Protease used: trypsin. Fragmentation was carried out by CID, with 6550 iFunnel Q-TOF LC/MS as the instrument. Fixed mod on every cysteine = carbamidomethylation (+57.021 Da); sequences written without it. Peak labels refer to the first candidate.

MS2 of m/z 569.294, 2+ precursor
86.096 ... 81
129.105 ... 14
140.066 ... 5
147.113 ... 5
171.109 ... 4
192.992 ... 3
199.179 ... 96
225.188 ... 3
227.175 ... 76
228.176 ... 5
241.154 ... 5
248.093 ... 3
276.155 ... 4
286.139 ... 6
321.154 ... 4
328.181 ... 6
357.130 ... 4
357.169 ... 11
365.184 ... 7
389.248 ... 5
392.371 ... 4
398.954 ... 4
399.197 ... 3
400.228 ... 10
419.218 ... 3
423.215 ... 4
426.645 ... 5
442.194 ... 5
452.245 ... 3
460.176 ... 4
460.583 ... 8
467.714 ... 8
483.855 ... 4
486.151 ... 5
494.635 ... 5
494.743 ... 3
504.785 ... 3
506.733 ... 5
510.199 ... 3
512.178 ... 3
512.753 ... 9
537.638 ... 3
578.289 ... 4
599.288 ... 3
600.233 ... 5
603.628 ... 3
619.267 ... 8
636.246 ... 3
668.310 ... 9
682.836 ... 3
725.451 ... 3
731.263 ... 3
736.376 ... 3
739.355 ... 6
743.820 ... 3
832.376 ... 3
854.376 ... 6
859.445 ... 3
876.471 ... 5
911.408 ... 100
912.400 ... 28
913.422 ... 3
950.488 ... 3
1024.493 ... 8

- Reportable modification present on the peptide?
  No reportable modification.

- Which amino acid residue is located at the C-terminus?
  That is lysine (K).

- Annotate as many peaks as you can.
  147.113: y1 | 276.155: y2 | 739.355: y7 | 911.408: y9 | 1024.493: y10 | 512.753: y10 2+ | 227.175: b2 | 452.245: b5-H2O | 199.179: a2 | 286.139: internal LGD | 86.096: L/I immonium

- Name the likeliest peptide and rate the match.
  1. LLGDASASFEK [almost certain, 99%]

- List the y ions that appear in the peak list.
  y1, y2, y7, y9 and y10.

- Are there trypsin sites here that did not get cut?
  The peptide contains none.

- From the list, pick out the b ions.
  b2.

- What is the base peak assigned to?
  The annotation at m/z 911.408 is y9, which stands for the last 9 residues (GDASASFEK), charge 1+.